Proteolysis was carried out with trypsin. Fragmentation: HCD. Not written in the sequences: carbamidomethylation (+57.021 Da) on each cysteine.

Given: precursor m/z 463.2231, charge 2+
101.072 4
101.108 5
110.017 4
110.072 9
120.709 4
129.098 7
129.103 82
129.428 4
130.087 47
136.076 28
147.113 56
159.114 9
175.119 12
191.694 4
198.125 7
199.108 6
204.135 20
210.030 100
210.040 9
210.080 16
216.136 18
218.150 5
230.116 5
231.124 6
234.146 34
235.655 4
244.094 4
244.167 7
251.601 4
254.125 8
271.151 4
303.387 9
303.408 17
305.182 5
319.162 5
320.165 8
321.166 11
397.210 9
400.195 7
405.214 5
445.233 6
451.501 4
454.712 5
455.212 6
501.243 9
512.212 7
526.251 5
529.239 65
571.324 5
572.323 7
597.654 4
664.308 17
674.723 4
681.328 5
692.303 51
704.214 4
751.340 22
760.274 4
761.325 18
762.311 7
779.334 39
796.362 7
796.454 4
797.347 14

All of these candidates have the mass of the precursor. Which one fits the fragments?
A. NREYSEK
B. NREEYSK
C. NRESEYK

Best fit: B
Matching b and y ions: 5 for A, 9 for B and 5 for C.

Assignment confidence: secure
Peak labels: 101.108 = immonium K, 129.103 = y1-18, 130.087 = y1-17, 136.076 = immonium Y, 147.113 = y1, 216.136 = y2-18, 234.146 = y2, 254.125 = b2-17, 271.151 = b2, 397.210 = y3, 400.195 = b3, 454.712 = p-17(2+), 501.243 = a4, 512.212 = b4-17, 526.251 = y4, 529.239 = b4, 664.308 = a5, 692.303 = b5, 751.340 = a6, 761.325 = b6-18, 762.311 = b6-17, 779.334 = b6